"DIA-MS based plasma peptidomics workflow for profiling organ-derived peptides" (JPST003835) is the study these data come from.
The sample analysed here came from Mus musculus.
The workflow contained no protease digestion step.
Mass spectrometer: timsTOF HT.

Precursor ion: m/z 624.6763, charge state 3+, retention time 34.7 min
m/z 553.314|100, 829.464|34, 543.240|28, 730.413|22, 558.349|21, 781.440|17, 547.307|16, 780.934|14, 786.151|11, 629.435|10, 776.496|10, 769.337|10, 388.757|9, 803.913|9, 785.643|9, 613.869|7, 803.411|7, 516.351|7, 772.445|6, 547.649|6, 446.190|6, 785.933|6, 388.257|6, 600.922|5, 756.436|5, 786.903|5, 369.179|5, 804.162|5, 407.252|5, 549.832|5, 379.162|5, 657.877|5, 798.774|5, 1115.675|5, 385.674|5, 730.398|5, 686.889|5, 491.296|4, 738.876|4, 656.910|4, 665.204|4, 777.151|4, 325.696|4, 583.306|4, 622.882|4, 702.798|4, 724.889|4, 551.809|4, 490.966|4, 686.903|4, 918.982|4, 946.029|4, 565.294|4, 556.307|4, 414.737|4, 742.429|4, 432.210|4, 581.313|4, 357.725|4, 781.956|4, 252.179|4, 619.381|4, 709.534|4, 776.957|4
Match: DVPTSEQPELFLKKLQ
Assignment confidence: high, 99%
Runners-up: none in contention
Formula: C85H138N20O27
Calculated monoisotopic mass: 1871.0040 Da
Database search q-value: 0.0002
Source protein: Serine/threonine-protein phosphatase 2A 56 kDa regulatory subunit epsilon isoform (Ppp2r5e, Q61151)
Position in protein: 53-68
Precursor neutral mass: 1871.007 Da
Stretches of unproven order: D1-V2, E6-Q7, P8-L10, K14-Q16
Annotation:
* 388.257 = y3
* 388.757 = y6++
* 446.190 = int TSEQ
* 516.351 = y4
* 543.240 = int PTSEQ
* 549.832 = y9-NH3++
* 553.314 = y14+++
* 558.349 = y9++
* 613.869 = y10-NH3++
* 629.435 = y5
* 686.889 = y11++
* 730.413 = y12++
* 776.496 = y6
* 780.934 = y13++
* 781.440 = y13++ 13C
* 829.464 = y14++
* 1115.675 = y9